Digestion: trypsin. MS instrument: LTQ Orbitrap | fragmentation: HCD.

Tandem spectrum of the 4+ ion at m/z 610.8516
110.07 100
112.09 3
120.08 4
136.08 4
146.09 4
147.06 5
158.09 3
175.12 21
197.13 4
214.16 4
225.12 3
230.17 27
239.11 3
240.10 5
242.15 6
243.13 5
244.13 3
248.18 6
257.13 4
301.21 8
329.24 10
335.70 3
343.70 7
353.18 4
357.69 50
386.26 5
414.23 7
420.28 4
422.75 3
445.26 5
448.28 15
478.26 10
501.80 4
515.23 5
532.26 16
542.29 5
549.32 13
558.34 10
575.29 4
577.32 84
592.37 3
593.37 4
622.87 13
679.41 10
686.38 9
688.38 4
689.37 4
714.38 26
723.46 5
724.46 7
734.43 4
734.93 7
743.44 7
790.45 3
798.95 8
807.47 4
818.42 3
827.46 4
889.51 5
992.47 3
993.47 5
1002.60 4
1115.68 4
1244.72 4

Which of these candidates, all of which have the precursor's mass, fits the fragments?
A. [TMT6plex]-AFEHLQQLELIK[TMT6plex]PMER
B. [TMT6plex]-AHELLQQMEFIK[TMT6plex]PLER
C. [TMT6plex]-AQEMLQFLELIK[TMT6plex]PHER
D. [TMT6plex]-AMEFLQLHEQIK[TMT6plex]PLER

Option: A; peptide: [TMT6plex]-AFEHLQQLELIK[TMT6plex]PMER.

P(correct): 99%
Annotated peaks: 175.12: y_1 | 532.26: y_4 | 889.51: y_5 | 445.26: y_5++ | 1002.60: y_6 | 501.80: y_6++ | 1115.68: y_7 | 558.34: y_7++ | 1244.72: y_8 | 622.87: y_8++ | 679.41: y_9++ | 743.44: y_10++ | 807.47: y_11++ | 301.21: b_1 | 448.28: b_2 | 577.32: b_3 | 714.38: b_4 | 357.69: b_4++ | 827.46: b_5 | 414.23: b_5++ | 478.26: b_6++ | 542.29: b_7++ | 158.09: y_1-NH3 | 515.23: y_4-NH3 | 734.43: y_10-H2O++ | 734.93: y_10-NH3++ | 798.95: y_11-NH3++ | 420.28: a_2 | 549.32: a_3 | 686.38: a_4 | 214.16: internal LQ-CO | 225.12: internal LE-H2O | 242.15: internal LQ | 243.13: internal LE | 257.13: internal QQ | 110.07: imm(H) | 112.09: imm(R-NH3) | 120.08: imm(F) | 230.17: intact tag